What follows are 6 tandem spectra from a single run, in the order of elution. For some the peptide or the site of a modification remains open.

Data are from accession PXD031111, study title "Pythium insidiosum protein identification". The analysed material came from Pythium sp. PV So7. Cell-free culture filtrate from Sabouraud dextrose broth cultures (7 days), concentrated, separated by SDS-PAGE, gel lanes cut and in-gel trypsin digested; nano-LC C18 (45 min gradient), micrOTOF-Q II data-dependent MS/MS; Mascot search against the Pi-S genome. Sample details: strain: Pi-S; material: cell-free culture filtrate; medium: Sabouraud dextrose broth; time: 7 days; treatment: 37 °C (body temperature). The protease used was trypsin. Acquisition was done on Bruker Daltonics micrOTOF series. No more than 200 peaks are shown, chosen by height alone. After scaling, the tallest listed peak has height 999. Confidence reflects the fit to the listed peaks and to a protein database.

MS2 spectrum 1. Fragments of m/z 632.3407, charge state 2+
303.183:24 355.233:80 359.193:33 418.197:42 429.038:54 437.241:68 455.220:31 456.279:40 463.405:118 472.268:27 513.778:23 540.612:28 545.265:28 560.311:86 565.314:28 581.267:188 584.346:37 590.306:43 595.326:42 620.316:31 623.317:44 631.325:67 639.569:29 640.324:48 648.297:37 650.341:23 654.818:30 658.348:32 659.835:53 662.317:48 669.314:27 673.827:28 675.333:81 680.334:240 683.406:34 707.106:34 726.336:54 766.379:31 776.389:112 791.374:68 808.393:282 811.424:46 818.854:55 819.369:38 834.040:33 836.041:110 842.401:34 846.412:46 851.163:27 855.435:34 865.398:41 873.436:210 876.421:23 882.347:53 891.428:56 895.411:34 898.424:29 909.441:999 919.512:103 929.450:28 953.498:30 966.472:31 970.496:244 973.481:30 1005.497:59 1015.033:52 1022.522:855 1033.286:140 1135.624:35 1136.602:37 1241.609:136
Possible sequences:
- [Carbamidomethyl]-ALITQVYDGAR (likely)
Observed mass: 1262.667 Da
What each peak is: 418.20 y4, 581.27 y5 +Y, 680.33 y6 +V, 808.39 y7 +Q, 909.44 y8 +T, 455.22 y8 2+, 1022.52 y9 +I, 355.23 b3 +[Carbamidomethyl]-ALI, 456.28 b4 +T, 584.35 b5 +Q, 683.41 b6 +V, 662.32 y6-H2O, 791.37 y7-NH3, 891.43 y8-H2O, 1005.50 y9-NH3

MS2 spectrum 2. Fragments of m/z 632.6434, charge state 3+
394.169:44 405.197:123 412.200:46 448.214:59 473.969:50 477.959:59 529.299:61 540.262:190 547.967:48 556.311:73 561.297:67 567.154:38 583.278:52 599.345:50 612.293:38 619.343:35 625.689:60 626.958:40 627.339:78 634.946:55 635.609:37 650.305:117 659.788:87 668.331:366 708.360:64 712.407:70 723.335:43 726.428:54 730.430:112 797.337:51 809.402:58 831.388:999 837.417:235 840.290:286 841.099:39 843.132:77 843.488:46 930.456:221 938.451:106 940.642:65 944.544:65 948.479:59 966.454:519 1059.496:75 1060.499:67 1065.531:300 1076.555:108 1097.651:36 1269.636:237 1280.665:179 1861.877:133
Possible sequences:
- [Carbamidomethyl]-FKDIFEEVYQTEYK (toss-up)
- FKD[Carbamidomethyl]IFEEVYQTEYK (long shot)
The doubt is over which residue is modified.
Observed mass: 1894.908 Da
What each peak is, taking the likeliest candidate: 540.26 y4, 668.33 y5 +Q, 831.39 y6 +Y, 930.46 y7 +V, 1059.50 y8 +E, 448.21 b3 +[Carbamidomethyl]-FKD, 561.30 b4 +I, 708.36 b5 +F, 837.42 b6 +E, 966.45 b7 +E, 1065.53 b8 +V, 650.31 y5-H2O, 659.79 y10-NH3 2+, 626.96 precursor-NH3 3+, 1060.50 y8 isotope

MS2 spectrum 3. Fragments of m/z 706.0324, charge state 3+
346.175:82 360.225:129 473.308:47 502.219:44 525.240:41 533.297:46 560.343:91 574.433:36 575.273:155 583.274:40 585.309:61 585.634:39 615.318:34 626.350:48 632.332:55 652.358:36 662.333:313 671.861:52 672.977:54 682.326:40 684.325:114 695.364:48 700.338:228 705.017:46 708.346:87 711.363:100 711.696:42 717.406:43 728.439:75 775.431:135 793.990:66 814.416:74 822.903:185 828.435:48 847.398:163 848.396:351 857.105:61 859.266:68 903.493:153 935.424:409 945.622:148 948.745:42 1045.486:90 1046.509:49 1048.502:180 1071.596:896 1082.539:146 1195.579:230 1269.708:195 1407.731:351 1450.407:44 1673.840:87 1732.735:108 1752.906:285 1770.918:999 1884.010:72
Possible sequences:
- TMLPPSGYPTPAQLEIIC[Carbamidomethyl]K (very likely)
Modifications: carbamidomethylation on C18 | Error: +0.4 ppm | Share of listed intensity explained: 46% | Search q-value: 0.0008 | Observed mass: 2115.075 Da
What each peak is: 775.43 y6, 903.49 y7 +Q, 1071.60 y9 +PA, 1269.71 y11 +PT, 1673.84 y15, 1770.92 y16 +P, 1884.01 y17 +L, 346.18 b3 +TML, 684.33 b7, 847.40 b8 +Y, 1045.49 b10 +PT, 626.35 y11-H2O 2+, 828.44 y15-H2O 2+, 1752.91 y16-H2O, 1195.58 b12-H2O

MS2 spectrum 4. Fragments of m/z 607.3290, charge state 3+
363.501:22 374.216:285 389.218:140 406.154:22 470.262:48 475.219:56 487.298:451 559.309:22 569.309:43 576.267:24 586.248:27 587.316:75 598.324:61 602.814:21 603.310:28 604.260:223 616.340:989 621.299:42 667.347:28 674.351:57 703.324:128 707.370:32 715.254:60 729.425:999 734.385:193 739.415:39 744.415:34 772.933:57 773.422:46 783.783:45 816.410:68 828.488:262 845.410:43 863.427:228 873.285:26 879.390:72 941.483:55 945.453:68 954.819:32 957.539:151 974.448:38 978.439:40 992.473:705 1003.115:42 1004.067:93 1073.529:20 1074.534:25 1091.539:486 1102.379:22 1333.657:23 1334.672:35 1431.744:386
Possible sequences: no confident match
Observed mass: 1818.965 Da

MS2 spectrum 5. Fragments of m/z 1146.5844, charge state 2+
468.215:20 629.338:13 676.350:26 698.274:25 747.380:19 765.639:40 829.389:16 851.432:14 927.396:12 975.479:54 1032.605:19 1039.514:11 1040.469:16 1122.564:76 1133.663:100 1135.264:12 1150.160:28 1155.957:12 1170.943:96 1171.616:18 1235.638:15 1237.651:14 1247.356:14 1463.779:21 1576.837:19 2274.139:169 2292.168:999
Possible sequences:
- QNATAETLDLLFDLADTAELK (very likely)
Modifications: none | Error: +0.4 ppm | Share of listed intensity explained: 16% | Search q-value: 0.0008 | Observed mass: 2291.154 Da
What each peak is: 676.35 y6, 747.38 y7 +A, 975.48 y9 +DL, 1122.56 y10 +F, 1235.64 y11 +L, 1463.78 y13 +DL, 1576.84 y14 +L, 829.39 b8, 468.22 b5-H2O, 927.40 b9-NH3, 1039.51 b10-H2O, 1040.47 b10-NH3

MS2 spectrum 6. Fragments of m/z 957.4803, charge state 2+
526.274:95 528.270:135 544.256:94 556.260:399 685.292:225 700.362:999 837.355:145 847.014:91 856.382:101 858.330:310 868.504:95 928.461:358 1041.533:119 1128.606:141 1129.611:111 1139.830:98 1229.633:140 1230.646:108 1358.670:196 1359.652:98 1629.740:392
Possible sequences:
- LPESD[Methyl]ETRVQYPFYR (long shot)
- LPE[Methyl]SDETRVQYPFYR (long shot)
The doubt is over which residue is modified.
Observed mass: 1912.946 Da
What each peak is, taking the likeliest candidate: 1128.61 y8, 1229.63 y9 +T, 1358.67 y10 +E, 556.26 b5, 685.29 b6 +E, 1041.53 b9 +TRV, 856.38 y6-NH3, 1129.61 y8 isotope, 1230.65 y9 isotope